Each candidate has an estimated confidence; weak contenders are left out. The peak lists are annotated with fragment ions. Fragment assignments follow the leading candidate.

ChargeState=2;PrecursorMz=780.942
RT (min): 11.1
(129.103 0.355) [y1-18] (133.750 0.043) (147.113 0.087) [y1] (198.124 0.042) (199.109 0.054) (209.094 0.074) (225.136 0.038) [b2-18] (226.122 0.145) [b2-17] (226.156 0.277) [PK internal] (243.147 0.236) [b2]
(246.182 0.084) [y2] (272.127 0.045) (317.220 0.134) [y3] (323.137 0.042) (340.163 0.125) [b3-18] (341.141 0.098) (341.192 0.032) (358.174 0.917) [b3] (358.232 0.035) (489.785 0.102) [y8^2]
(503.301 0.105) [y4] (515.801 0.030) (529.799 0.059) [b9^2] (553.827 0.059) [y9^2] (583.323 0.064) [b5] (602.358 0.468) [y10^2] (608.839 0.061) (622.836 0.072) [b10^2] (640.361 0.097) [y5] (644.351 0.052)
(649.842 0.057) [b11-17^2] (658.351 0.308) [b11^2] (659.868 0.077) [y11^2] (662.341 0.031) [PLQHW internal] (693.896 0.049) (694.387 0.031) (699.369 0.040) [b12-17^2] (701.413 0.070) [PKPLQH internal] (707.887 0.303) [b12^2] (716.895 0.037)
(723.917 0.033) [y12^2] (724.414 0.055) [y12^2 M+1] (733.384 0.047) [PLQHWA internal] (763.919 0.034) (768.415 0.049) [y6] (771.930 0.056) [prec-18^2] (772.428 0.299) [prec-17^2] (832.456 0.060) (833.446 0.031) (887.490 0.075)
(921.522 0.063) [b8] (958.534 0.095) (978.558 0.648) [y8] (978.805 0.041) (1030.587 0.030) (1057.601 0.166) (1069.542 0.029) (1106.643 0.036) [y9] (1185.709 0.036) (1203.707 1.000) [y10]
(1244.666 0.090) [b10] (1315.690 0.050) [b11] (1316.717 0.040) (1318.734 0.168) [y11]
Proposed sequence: NKDPKPLQHWAVK
Confidence: firm
Competing matches: nothing close
Formula: C72H113N21O18
Calculated mass: 1559.8572 Da
Cleavages seen: 11 of 12
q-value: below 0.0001
From protein: Dihydropteroate synthase, DHPS (DEACI_1300, A0A8S0XC08)
Location: 21-33
Organism: Acididesulfobacillus acetoxydans

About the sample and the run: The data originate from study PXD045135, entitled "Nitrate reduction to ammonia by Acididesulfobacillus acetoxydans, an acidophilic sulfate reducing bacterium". In terms of species, the sample is from Acididesulfobacillus acetoxydans. Sample conditions: strain: DSM 29876; material: cells; medium: anoxic basal medium with glycerol and yeast extract; time: mid-exponential phase; treatment: nitrate as electron acceptor (20 mM nitrate). Digestion was done with trypsin. The mass spectrometer used was Orbitrap Exploris 480, with HCD as the fragmentation method.